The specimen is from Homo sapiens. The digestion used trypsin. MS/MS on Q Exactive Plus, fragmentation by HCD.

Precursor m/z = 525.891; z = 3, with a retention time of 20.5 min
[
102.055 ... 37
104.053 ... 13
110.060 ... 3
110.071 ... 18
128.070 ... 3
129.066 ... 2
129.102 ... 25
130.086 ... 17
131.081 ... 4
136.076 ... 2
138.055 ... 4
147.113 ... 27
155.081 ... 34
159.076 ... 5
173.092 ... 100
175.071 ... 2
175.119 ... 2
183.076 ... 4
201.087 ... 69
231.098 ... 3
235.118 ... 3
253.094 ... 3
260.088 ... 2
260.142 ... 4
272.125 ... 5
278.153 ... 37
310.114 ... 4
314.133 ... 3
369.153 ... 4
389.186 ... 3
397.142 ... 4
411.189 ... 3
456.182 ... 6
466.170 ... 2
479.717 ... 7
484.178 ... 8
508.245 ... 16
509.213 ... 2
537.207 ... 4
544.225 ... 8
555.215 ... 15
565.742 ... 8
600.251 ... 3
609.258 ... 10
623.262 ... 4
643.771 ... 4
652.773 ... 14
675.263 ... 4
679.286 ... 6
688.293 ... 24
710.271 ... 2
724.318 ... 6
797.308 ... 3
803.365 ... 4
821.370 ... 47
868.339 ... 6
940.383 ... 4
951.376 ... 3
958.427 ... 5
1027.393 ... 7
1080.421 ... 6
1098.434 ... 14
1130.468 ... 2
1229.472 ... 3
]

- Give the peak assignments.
  102.055 -> Imm-E; 104.053 -> Imm-M; 110.071 -> Imm-H; 129.102 -> y1-H2O; 130.086 -> y1-NH3; 131.081 -> internal AS-CO; 147.113 -> y1; 159.076 -> internal AS; 173.092 -> a2; 175.071 -> internal SS; 183.076 -> b2-H2O; 201.087 -> b2; 231.098 -> internal TE; 235.118 -> internal HP; 253.094 -> internal DH; 260.088 -> internal SGD; 260.142 -> y2-H2O; 272.125 -> b3; 278.153 -> y2; 310.114 -> internal GDH; 314.133 -> internal PTD; 389.186 -> y3-H2O; 411.189 -> y7²⁺; 479.717 -> y8²⁺; 508.245 -> y4; 544.225 -> internal PTDTE; 565.742 -> y10²⁺; 600.251 -> y11-H2O²⁺; 609.258 -> y11²⁺; 643.771 -> y12-H2O²⁺; 652.773 -> y12²⁺; 675.263 -> internal PTDTEM; 679.286 -> y13-H2O²⁺; 688.293 -> y13²⁺; 724.318 -> y6; 803.365 -> y7-H2O; 821.370 -> y7; 958.427 -> y8; 1130.468 -> y10

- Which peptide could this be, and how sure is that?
  AEASSGDHPTDTEMK 0.99

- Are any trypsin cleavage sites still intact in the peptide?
  None present.